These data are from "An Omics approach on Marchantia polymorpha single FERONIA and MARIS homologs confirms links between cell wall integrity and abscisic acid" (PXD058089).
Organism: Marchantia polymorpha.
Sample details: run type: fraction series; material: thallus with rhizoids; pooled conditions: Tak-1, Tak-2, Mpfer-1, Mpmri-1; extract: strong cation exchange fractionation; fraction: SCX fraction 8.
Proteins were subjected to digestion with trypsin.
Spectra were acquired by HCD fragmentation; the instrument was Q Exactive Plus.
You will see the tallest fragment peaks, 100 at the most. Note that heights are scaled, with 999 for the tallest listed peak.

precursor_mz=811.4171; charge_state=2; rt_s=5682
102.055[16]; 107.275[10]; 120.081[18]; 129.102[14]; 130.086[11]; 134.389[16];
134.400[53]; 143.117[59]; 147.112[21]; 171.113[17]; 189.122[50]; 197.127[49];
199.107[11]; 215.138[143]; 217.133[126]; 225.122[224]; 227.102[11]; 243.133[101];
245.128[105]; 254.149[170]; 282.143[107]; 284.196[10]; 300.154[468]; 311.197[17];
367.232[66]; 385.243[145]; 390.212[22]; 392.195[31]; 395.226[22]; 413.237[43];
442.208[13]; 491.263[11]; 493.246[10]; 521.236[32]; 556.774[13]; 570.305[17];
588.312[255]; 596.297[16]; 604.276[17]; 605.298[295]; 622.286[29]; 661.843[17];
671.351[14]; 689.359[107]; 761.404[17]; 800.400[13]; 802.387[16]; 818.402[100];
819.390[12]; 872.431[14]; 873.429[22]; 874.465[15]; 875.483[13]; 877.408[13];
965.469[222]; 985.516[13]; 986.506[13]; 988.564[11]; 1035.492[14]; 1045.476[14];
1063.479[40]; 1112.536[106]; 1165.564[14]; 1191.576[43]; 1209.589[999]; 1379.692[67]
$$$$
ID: ELGLPFFETPTGWK (confidence 0.99)
Mods: none; Chemical formula: C79H112N16O21; Calculated mass: 1620.8188 Da; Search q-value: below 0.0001; Source protein: Phosphoglucomutase 1, chloroplastic (PGM1, A0A2R6W0K6); Location: 433-446; Taxon: Marchantia polymorpha; Measured neutral mass: 1620.820 Da
Fragment annotation: 102.055 -> a1; 120.081 -> F immonium; 129.102 -> y1-H2O; 130.086 -> y1-NH3; 143.117 -> internal LG-CO; 147.112 -> y1; 171.113 -> internal LG; 199.107 -> internal TP; 215.138 -> a2; 217.133 -> internal PF-CO; 225.122 -> b2-H2O; 243.133 -> b2; 245.128 -> internal PF; 282.143 -> b3-H2O; 284.196 -> internal LGL; 300.154 -> b3; 385.243 -> a4; 390.212 -> y3; 392.195 -> internal PFF; 395.226 -> b4-H2O; 413.237 -> b4; 442.208 -> internal PTGW; 491.263 -> y4; 521.236 -> internal PFFE; 556.774 -> y9²⁺; 570.305 -> y5-H2O; 588.312 -> y5; 596.297 -> y10-H2O²⁺; 605.298 -> y10²⁺; 622.286 -> internal PFFET; 661.843 -> y11²⁺; 671.351 -> y6-H2O; 689.359 -> y6; 818.402 -> y7; 965.469 -> y8; 1112.536 -> y9; 1191.576 -> y10-H2O; 1209.589 -> y10; 1379.692 -> y12